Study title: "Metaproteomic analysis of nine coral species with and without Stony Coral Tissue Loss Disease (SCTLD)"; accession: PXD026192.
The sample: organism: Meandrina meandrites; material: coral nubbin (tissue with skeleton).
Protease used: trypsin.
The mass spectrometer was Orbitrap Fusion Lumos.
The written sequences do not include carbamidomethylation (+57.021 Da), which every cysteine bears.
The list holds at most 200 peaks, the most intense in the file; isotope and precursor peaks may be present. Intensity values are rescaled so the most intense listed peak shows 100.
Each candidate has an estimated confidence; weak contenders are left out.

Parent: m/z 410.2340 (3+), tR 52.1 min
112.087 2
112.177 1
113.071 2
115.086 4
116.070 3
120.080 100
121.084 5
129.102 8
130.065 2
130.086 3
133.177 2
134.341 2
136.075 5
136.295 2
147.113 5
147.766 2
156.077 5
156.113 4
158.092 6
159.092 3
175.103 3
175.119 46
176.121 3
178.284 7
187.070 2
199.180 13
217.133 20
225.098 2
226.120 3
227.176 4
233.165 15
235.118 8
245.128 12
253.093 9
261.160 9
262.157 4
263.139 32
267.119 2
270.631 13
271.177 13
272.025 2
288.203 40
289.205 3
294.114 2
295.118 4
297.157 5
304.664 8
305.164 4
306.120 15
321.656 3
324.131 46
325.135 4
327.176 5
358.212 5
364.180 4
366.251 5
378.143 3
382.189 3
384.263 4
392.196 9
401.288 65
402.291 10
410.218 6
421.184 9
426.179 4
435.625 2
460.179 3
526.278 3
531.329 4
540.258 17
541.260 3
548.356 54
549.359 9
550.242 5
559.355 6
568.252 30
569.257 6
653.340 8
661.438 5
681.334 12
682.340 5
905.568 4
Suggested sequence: ADHPFLFIIR [50%]; ADHPFLFLIR [50%]
The sequence fits with Ile and with Leu.
Explained peaks (best match):
- imm(R-NH3), 112.087
- imm(F), 120.080
- imm(F) isotope, 121.084
- y1-NH3, 158.092
- y1, 175.119
- y1 isotope, 176.121
- b2, 187.070
- int(II-CO), 199.180
- int(PF-CO), 217.133
- int(DH-CO), 225.098
- int(II), 227.176
- int(FL-CO), 233.165
- int(HP), 235.118
- int(PF), 245.128
- int(DH), 253.093
- int(FL), 261.160
- y2-NH3, 271.177
- y2, 288.203
- y2 isotope, 289.205
- b3-H2O, 306.120
- b3, 324.131
- b3 isotope, 325.135
- int(PFL), 358.212
- int(HPF), 382.189
- y3-NH3, 384.263
- y3, 401.288
- y3 isotope, 402.291
- b4, 421.184
- y4-NH3, 531.329
- a5, 540.258
- a5 isotope, 541.260
- y4, 548.356
- y4 isotope, 549.359
- b5-H2O, 550.242
- b5, 568.252
- b5 isotope, 569.257
- a6, 653.340
- y5, 661.438
- b6, 681.334
- b6 isotope, 682.340
- y7, 905.568